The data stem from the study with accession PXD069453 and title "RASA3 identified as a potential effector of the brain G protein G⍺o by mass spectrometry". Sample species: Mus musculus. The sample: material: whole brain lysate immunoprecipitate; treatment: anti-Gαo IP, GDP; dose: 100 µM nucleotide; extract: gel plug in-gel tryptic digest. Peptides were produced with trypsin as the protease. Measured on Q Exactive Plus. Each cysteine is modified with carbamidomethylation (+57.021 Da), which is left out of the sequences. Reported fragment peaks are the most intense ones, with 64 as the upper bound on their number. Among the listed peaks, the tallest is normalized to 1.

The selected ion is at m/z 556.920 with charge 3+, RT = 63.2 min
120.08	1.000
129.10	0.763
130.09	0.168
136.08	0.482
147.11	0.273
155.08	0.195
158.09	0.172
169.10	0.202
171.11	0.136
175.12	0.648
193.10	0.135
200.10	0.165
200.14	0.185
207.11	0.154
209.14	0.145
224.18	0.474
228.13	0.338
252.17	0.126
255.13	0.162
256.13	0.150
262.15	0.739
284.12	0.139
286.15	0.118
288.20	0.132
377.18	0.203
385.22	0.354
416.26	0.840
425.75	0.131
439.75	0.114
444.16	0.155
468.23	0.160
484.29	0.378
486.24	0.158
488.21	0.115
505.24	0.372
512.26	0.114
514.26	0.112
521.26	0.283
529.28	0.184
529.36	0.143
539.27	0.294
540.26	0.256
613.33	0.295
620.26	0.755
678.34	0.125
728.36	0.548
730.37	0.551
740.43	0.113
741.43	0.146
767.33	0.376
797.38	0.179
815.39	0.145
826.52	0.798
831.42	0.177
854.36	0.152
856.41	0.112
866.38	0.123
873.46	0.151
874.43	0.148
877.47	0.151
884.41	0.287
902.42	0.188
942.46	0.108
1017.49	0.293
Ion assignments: 120.08 immonium F; 158.09 y1-17; 175.12 y1; 262.15 y2; 377.18 y3; 385.22 b3; 484.29 b4; 488.21 y4-17; 505.24 y4; 613.33 b5; 620.26 y5; 728.36 b6; 767.33 y6; 797.38 b7-18; 815.39 b7; 854.36 y7; 874.43 a8; 884.41 b8-18; 902.42 b8
Candidate: RLDVEDSSFDQDSR (0.99)
Modifications: none
Intensity explained: 40%
Backbone bonds with an ion: 11 of 13
Taxon: Mus musculus
Precursor neutral mass: 1667.738 Da